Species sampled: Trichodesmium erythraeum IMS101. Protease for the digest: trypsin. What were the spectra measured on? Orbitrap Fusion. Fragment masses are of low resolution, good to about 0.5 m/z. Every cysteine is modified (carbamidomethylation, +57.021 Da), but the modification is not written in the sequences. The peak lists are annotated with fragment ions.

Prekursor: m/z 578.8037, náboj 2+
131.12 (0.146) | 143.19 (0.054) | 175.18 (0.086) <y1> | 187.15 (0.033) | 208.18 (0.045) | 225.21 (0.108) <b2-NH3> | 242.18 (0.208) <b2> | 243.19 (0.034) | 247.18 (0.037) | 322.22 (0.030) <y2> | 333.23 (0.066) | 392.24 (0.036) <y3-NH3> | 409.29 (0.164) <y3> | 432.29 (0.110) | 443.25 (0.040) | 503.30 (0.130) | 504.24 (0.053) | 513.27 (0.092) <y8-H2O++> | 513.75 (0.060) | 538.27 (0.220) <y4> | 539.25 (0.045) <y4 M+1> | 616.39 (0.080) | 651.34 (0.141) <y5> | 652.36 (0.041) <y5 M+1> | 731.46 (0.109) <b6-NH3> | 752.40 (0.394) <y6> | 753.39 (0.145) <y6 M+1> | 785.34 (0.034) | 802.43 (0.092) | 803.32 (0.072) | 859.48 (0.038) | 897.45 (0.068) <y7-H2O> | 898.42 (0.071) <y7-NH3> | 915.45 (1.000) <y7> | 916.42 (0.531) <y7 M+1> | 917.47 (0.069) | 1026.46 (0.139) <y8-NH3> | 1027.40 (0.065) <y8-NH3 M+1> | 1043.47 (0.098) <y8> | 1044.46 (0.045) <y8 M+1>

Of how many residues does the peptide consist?
Residues: 9.

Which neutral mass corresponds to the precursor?
In daltons, 1155.593, from (m/z − 1.00728) × 2.

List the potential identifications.
  IQYTIESFR (0.99)

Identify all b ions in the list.
b2.